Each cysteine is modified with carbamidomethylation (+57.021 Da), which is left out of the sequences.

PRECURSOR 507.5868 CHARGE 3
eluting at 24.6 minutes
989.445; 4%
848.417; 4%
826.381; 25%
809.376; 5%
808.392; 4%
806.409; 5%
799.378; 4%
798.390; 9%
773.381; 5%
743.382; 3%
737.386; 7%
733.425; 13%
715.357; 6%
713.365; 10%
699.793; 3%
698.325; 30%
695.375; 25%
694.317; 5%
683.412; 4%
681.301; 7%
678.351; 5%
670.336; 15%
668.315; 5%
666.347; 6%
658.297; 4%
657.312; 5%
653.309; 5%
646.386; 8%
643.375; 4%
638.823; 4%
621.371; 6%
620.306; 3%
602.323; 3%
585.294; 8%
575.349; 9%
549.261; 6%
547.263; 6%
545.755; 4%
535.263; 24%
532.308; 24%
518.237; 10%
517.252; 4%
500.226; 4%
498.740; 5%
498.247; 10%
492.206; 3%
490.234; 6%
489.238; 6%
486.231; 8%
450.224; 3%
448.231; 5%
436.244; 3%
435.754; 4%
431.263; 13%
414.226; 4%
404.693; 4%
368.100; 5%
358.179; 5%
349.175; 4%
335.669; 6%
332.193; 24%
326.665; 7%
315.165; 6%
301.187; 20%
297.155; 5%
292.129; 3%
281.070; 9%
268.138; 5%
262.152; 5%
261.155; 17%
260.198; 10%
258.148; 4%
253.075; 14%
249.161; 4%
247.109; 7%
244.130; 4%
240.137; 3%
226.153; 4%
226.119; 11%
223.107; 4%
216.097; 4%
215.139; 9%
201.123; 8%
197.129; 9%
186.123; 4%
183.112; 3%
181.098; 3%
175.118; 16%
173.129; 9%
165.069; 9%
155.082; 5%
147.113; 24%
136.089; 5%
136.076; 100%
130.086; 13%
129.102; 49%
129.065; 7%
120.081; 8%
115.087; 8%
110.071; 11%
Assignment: QRYSYQYTVANK (prob. 99%)
PTMs: none
Monoisotopic mass: 1519.7419 Da
Error: -2.2 ppm
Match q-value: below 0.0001
Peak assignments:
m/z 129.102: y1-H2O
m/z 130.086: y1-NH3
m/z 136.076: immonium Y
m/z 147.113: y1
m/z 173.129: int. TV-CO
m/z 183.112: int. TV-H2O
m/z 201.123: int. TV
m/z 244.130: y2-NH3
m/z 258.148: y5-NH3^2
m/z 261.155: y2
m/z 268.138: b4^2
m/z 292.129: int. YQ
m/z 315.165: y3-NH3
m/z 332.193: y3
m/z 404.693: b6-H2O^2
m/z 431.263: y4
m/z 448.231: b3
m/z 486.231: b7-H2O^2
m/z 517.252: b4-H2O
m/z 518.237: b4-NH3
m/z 532.308: y5
m/z 535.263: b4
m/z 545.755: b8^2
m/z 670.336: a5
m/z 678.351: y6-NH3
m/z 681.301: b5-NH3
m/z 695.375: y6
m/z 698.325: b5
m/z 798.390: a6
m/z 806.409: y7-NH3
m/z 826.381: b6
m/z 989.445: b7

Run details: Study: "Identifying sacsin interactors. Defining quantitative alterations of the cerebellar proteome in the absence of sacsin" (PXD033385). Species in the dataset: Homo sapiens and Mus musculus. Conditions of this sample: strain: C57BL/6; material: cerebellum; genotype: Sacs knockout; extract: whole tissue lysate (8 M urea); method: Orbitrap Exploris 480. The proteins underwent trypsin digestion. Fragmented by HCD.